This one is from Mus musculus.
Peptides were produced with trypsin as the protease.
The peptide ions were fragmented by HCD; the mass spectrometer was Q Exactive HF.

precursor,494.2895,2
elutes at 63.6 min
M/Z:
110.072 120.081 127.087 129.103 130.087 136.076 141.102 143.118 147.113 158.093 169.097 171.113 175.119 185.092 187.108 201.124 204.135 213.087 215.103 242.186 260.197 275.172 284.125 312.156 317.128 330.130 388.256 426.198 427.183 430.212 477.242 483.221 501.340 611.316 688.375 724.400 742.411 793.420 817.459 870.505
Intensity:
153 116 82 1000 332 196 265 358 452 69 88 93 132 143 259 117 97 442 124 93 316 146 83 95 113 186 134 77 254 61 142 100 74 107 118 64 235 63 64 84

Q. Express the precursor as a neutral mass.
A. With 1.00728 as the proton mass, (m/z − 1.00728) × 2 = 986.564 Da.

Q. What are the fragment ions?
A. y1-H2O (129.103); y1 (147.113); a2 (143.118); y1-NH3 (130.087); y2-NH3 (187.108); y3 (275.172); y4 (388.256); int NAM (317.128); y2 (204.135); b2 (171.113); y5 (501.340); y8 (817.459); int NAMI (430.212)

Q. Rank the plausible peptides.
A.
1. AVNAMILAGK (0.99)

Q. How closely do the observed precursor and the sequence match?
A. The computed m/z is 494.2864; the error is therefore +6.2 ppm.

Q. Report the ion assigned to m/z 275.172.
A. m/z 275.172 represents y3, namely the last 3 residues (AGK), charge 1+.

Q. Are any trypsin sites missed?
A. Count: 0.

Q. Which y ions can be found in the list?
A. y1, y2, y3, y4, y5 and y8.